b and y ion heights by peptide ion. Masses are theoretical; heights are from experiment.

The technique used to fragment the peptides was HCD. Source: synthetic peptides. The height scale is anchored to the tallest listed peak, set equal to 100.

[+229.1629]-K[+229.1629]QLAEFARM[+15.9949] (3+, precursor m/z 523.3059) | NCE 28
1) (166.053,48.2) <y1>
2) (294.218,55.4) <b1^2+>
3) (322.154,3.6) <y2>
4) (358.247,48.2) <b2^2+>
5) (414.789,69.6) <b3^2+>
6) (450.308,42.9) <b4^2+>
7) (514.829,100.0) <b5^2+>
8) (540.260,21.4) <y4>
9) (588.363,42.9) <b6^2+>
10) (623.882,48.2) <b7^2+>
11) (669.302,10.7) <y5>
12) (701.932,5.4) <b8^2+>
13) (740.340,16.1) <y6>
14) (853.424,7.1) <y7>
15) (981.482,5.4) <y8>

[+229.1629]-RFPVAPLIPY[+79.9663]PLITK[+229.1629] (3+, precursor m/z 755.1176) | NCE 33
1) (365.234,2.0) <b4^2+>
2) (376.276,23.0) <y1>
3) (386.271,2.0) <b1>
4) (400.776,6.0) <y5^2+>
5) (449.279,13.0) <b6^2+>
6) (477.323,24.0) <y2>
7) (505.821,48.0) <b7^2+>
8) (522.291,3.0) <y6^2+>
9) (533.340,2.0) <b2>
10) (562.363,86.0) <b8^2+>
11) (570.817,100.0) <y7^2+>
12) (590.407,12.0) <y3>
13) (610.889,3.0) <b9^2+>
14) (627.359,7.0) <y8^2+>
15) (703.492,5.0) <y4>
16) (729.461,1.0) <b4>
17) (732.404,10.0) <b10^2+>
18) (800.544,44.0) <y5>
19) (837.473,2.0) <b12^2+>
20) (1010.635,14.0) <b7>
21) (1123.719,34.0) <b8>
22) (1140.627,31.0) <y7>
23) (1253.711,1.0) <y8>
24) (1463.801,2.0) <b10>

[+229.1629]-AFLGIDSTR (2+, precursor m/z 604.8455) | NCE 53
1) (175.119,90.0) <y1>
2) (276.167,11.0) <y2>
3) (301.207,100.0) <b1>
4) (363.199,66.0) <y3>
5) (448.276,75.0) <b2>
6) (478.226,3.0) <y4>
7) (561.360,27.0) <b3>
8) (618.381,44.0) <b4>
9) (648.331,3.0) <y6>
10) (731.465,2.0) <b5>
11) (761.415,2.0) <y7>
12) (846.492,4.0) <b6>

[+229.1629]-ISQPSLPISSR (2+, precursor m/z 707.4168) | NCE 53
1) (175.119,81.0) <y1>
2) (262.151,20.0) <y2>
3) (280.164,64.0) <y5^2+>
4) (343.254,100.0) <b1>
5) (349.183,18.0) <y3>
6) (430.286,76.0) <b2>
7) (462.267,4.0) <y4>
8) (558.345,80.0) <b3>
9) (655.398,5.0) <b4>
10) (672.404,3.0) <y6>
11) (742.430,14.0) <b5>
12) (855.514,2.0) <b6>
13) (856.489,3.0) <y8>

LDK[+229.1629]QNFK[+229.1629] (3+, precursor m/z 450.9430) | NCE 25
1) (229.118,14.0) <b2>
2) (262.176,6.0) <y2^2+>
3) (293.692,11.0) <b3^2+>
4) (357.721,8.0) <b4^2+>
5) (376.276,100.0) <y1>
6) (383.226,6.0) <y4^2+>
7) (414.742,8.0) <b5^2+>
8) (488.277,7.0) <b6^2+>
9) (523.344,67.0) <y2>
10) (561.855,20.0) <y5^2+>
11) (586.376,23.0) <b3>
12) (619.369,16.0) <y6^2+>
13) (637.387,36.0) <y3>
14) (714.435,9.0) <b4>
15) (765.446,3.0) <y4>

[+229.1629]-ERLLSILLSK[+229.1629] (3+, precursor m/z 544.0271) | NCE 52
1) (258.161,60.0) <b2^2+>
2) (314.703,15.0) <b3^2+>
3) (359.213,27.0) <b1>
4) (371.245,9.0) <b4^2+>
5) (376.276,43.0) <y1>
6) (414.761,35.0) <b5^2+>
7) (463.308,100.0) <y2>
8) (471.303,20.0) <b6^2+>
9) (515.314,15.0) <b2>
10) (576.392,46.0) <y3>
11) (628.398,10.0) <b3>
12) (689.476,14.0) <y4>
13) (741.482,8.0) <b4>
14) (828.514,20.0) <b5>
15) (941.598,14.0) <b6>

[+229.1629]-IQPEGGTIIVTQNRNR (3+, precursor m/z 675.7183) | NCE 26
1) (175.119,31.0) <y1>
2) (223.135,3.0) <y3^2+>
3) (280.157,4.0) <y4^2+>
4) (289.162,14.0) <y2>
5) (343.254,100.0) <b1>
6) (344.186,5.0) <y5^2+>
7) (394.710,10.0) <y6^2+>
8) (444.244,11.0) <y7^2+>
9) (471.313,86.0) <b2>
10) (500.786,4.0) <y8^2+>
11) (557.328,5.0) <y9^2+>
12) (559.306,5.0) <y4>
13) (607.852,3.0) <y10^2+>
14) (636.363,3.0) <y11^2+>
15) (664.873,51.0) <y12^2+>
16) (687.365,3.0) <y5>
17) (697.408,21.0) <b4>
18) (729.395,5.0) <y13^2+>
19) (777.921,83.0) <y14^2+>
20) (788.412,5.0) <y6>
21) (811.451,5.0) <b6>
22) (841.950,60.0) <y15^2+>
23) (868.996,7.0) <b14^2+>
24) (887.481,5.0) <y7>
25) (912.499,21.0) <b7>
26) (926.018,22.0) <b15^2+>
27) (1025.583,17.0) <b8>
28) (1138.667,4.0) <b9>

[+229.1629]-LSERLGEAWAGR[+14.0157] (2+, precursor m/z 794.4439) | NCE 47
1) (189.135,100.0) <y1>
2) (246.156,11.0) <y2>
3) (317.193,11.0) <y3>
4) (343.254,49.0) <b1>
5) (430.286,21.0) <b2>
6) (503.272,7.0) <y4>
7) (507.793,20.0) <b7^2+>
8) (543.311,6.0) <b8^2+>
9) (559.329,24.0) <b3>
10) (574.310,23.0) <y5>
11) (715.430,4.0) <b4>
12) (760.374,16.0) <y7>
13) (873.458,9.0) <y8>
14) (1014.578,9.0) <b7>

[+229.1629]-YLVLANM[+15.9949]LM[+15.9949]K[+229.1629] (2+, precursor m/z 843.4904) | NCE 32
1) (376.276,43.0) <y1>
2) (393.234,68.0) <b1>
3) (506.318,79.0) <b2>
4) (523.311,10.0) <y2>
5) (605.386,100.0) <b3>
6) (636.395,9.0) <y3>
7) (718.470,62.0) <b4>
8) (789.507,41.0) <b5>
9) (897.474,10.0) <y5>
10) (903.550,21.0) <b6>
11) (968.511,8.0) <y6>
12) (1050.586,7.0) <b7>
13) (1081.595,11.0) <y7>
14) (1163.670,4.0) <b8>
15) (1180.663,9.0) <y8>
16) (1293.747,7.0) <y9>

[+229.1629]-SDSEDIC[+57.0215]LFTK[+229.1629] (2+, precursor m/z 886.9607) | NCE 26
1) (317.202,13.0) <b1>
2) (376.276,43.0) <y1>
3) (432.229,67.0) <b2>
4) (477.323,45.0) <y2>
5) (519.261,9.0) <b3>
6) (624.392,35.0) <y3>
7) (648.304,19.0) <b4>
8) (737.476,16.0) <y4>
9) (763.331,100.0) <b5>
10) (876.415,29.0) <b6>
11) (897.507,34.0) <y5>
12) (1010.591,61.0) <y6>
13) (1036.445,19.0) <b7>
14) (1125.618,13.0) <y7>
15) (1149.530,22.0) <b8>
16) (1254.660,5.0) <y8>
17) (1296.598,21.0) <b9>
18) (1341.692,35.0) <y9>
19) (1397.646,10.0) <b10>
20) (1456.719,8.0) <y10>

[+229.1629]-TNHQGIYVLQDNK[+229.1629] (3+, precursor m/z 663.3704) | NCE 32
1) (291.664,5.0) <b3^2+>
2) (355.693,26.7) <b4^2+>
3) (367.206,3.3) <y4^2+>
4) (376.276,15.0) <y1>
5) (384.204,91.7) <b5^2+>
6) (423.748,1.7) <y5^2+>
7) (440.746,85.0) <b6^2+>
8) (445.261,6.7) <b2>
9) (490.319,35.0) <y2>
10) (522.277,100.0) <b7^2+>
11) (571.811,35.0) <b8^2+>
12) (582.320,20.0) <b3>
13) (605.346,41.7) <y3>
14) (628.353,6.7) <b9^2+>
15) (692.383,5.0) <b10^2+>
16) (710.378,6.7) <b4>
17) (733.404,46.7) <y4>
18) (749.896,3.3) <b11^2+>
19) (767.400,8.3) <b5>
20) (829.447,5.0) <y12^2+>
21) (846.488,41.7) <y5>
22) (880.484,11.7) <b6>
23) (945.557,15.0) <y6>
24) (1043.547,8.3) <b7>
25) (1108.620,13.3) <y7>
26) (1142.616,6.7) <b8>
27) (1255.700,3.3) <b9>
28) (1278.725,3.3) <y9>

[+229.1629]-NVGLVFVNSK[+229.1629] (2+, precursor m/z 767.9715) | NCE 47
1) (344.213,100.0) <b1>
2) (376.276,15.0) <y1>
3) (443.282,25.0) <b2>
4) (463.308,13.0) <y2>
5) (500.303,59.0) <b3>
6) (577.351,10.0) <y3>
7) (596.369,3.0) <y9^2+>
8) (613.387,36.0) <b4>
9) (676.419,6.0) <y4>
10) (712.456,15.0) <b5>
11) (823.488,4.0) <y5>
12) (859.524,5.0) <b6>
13) (922.556,1.0) <y6>